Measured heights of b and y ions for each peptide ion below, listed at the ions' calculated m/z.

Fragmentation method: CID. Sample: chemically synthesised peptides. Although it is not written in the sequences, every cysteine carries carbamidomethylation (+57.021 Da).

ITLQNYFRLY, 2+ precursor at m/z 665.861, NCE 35
215.139 5 b2
295.165 20 y2
328.223 1 b3
438.224 2 y6++
451.266 43 y3
456.282 8 b4
502.253 10 y7++
518.782 100 b8++
558.795 49 y8++
570.325 8 b5
575.324 49 b9++
598.335 56 y4
609.319 7 y9++
733.388 11 b6
761.398 31 y5
875.441 60 y6
880.456 10 b7
1003.500 35 y7
1036.557 59 b8
1116.584 26 y8
1149.641 14 b9
1217.631 5 y9

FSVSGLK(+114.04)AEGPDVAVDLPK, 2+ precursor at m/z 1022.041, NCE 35
357.250 12 y3
421.208 1 b4
472.277 15 y4
505.779 2 y10++
545.780 3 b10++
570.301 1 y11++
571.345 16 y5
591.314 5 b6
594.306 1 b11++
642.382 21 y6
651.820 4 b12++
701.354 3 b13++
726.888 12 y13++
736.873 2 b14++
741.451 18 y7
783.430 6 y14++
786.407 1 b15++
811.941 15 y15++
833.452 37 b7
843.920 3 b16++
855.457 33 y16++
856.477 6 y8
900.462 3 b17++
904.489 32 b8
904.991 11 y17++
948.507 7 y18++
953.530 31 y9
1010.552 69 y10
1033.531 16 b9
1090.553 15 b10
1139.594 48 y11
1187.605 2 b11
1210.631 100 y12
1302.632 8 b12
1401.701 17 b13
1452.769 41 y13
1472.738 7 b14
1565.853 3 y14
1571.806 12 b15
1622.875 5 y15
1686.833 18 b16
1709.907 2 y16
1799.917 23 b17

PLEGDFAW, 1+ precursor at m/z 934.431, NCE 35
340.187 17 b3
397.208 15 b4
423.203 2 y3
512.235 81 b5
538.230 3 y4
595.251 3 y5
659.304 38 b6
724.294 11 y6
730.341 100 b7
837.378 3 y7

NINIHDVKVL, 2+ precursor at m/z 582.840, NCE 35
228.134 11 b2
231.170 9 y2
342.177 6 b3
359.265 8 y3
403.711 4 b7++
455.261 5 b4
458.334 13 y4
467.759 13 b8++
469.277 11 y8++
517.293 100 b9++
525.819 7 y9++
573.361 40 y5
592.320 3 b5
707.347 21 b6
710.420 13 y6
806.416 30 b7
823.504 6 y7
934.510 16 b8
937.547 15 y8

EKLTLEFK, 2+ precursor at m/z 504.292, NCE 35
147.113 3 y1
258.145 8 b2
293.184 2 b5++
294.181 78 y2
357.705 6 b6++
371.229 14 b3
375.723 9 y6++
423.224 19 y3
431.239 3 b7++
439.771 37 y7++
472.277 16 b4
536.308 21 y4
585.361 2 b5
637.356 50 y5
714.403 29 b6
750.440 100 y6
861.472 6 b7
878.535 2 y7

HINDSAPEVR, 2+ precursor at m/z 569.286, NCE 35
175.119 2 y1
251.150 26 b2
274.187 20 y2
365.193 1 b3
480.220 16 b4
500.283 12 y4
638.289 8 b6
658.352 23 y6
773.379 11 y7
864.385 23 b8
887.422 100 y8
963.453 2 b9
1000.506 14 y9

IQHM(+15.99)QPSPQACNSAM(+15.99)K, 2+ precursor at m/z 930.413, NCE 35
379.209 9 b3
526.244 13 b4
566.260 9 y5
654.303 35 b5
726.291 9 y6
797.328 13 y7
809.842 100 y14++
838.388 13 b7
857.361 9 b15++
873.871 9 y15++
1022.439 39 y9
1063.499 13 b9
1134.536 13 b10
1206.524 87 y11
1408.610 13 b12
1481.618 13 y13
1495.642 9 b13
1566.679 4 b14

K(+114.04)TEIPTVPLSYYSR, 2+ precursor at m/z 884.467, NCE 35
262.151 1 y2
344.193 3 b2
425.214 3 y3
443.227 2 y7++
473.235 5 b3
586.320 39 b4
588.278 3 y4
675.310 3 y5
683.372 2 b5
712.875 1 y12++
753.896 2 b12++
784.420 3 b6
788.394 1 y6
797.412 1 b13++
984.515 4 y8
1085.563 2 y9
1093.625 3 b9
1180.657 2 b10
1182.615 100 y10
1295.699 9 y11
1343.721 1 b11
1424.742 5 y12
1506.784 1 b12

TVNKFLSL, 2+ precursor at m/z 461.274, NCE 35
201.123 31 b2
219.134 14 y2
315.166 2 b3
332.218 1 y3
395.727 5 b7++
443.261 6 b4
479.286 2 y4
590.330 2 b5
607.381 4 y5
703.414 23 b6
721.424 100 y6
790.446 12 b7

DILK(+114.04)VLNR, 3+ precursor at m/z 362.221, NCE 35
201.627 42 y3++
229.118 29 b2
251.161 7 y4++
289.162 15 y2
292.674 21 b4++
342.202 35 b3
372.230 15 y5++
398.750 9 b6++
402.246 29 y3
428.772 100 y6++
455.771 5 b7++
485.314 9 y7++
501.314 17 y4
584.340 4 b4
683.409 2 b5

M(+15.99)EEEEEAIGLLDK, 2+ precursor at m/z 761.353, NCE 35
262.140 10 y2
277.085 11 b2
375.224 26 y3
406.128 18 b3
488.308 12 y4
535.170 13 b4
545.329 100 y5
658.413 33 y6
664.213 11 b5
729.451 64 y7
793.256 9 b6
858.493 32 y8
864.293 21 b7
977.377 41 b8
987.536 36 y9
1034.398 13 b9
1116.578 41 y10
1147.482 24 b10
1245.621 35 y11
1260.566 10 b11
1374.663 3 y12
1375.593 5 b12

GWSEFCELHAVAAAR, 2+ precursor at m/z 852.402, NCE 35
246.156 2 y2
317.193 9 y3
331.140 3 b3
388.230 33 y4
460.183 3 b4
469.264 2 y9++
487.299 24 y5
549.280 7 y10++
558.336 65 y6
573.737 13 b9++
607.251 6 b5
609.256 3 b10++
622.814 25 y11++
658.790 2 b11++
687.335 23 y12++
695.395 91 y7
729.827 3 b13++
730.851 100 y13++
765.346 4 b14++
767.282 2 b6
808.479 51 y8
823.891 13 y14++
896.324 6 b7
937.521 42 y9
1009.408 8 b8
1097.552 65 y10
1146.467 40 b9
1217.504 30 b10
1244.620 28 y11
1316.573 34 b11
1373.663 9 y12
1387.610 14 b12
1458.647 8 b13
1460.695 7 y13
1529.684 13 b14

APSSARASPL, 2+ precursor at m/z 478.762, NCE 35
169.097 14 b2
229.155 80 y2
256.129 4 b3
285.653 3 b6++
316.187 11 y3
343.161 3 b4
351.201 3 y7++
364.688 6 b8++
387.224 6 y4
394.717 17 y8++
413.214 45 b9++
414.198 6 b5
443.243 92 y9++
543.325 10 y5
570.299 10 b6
614.362 15 y6
641.337 13 b7
701.394 14 y7
728.369 100 b8
788.426 46 y8
825.421 3 b9
885.479 1 y9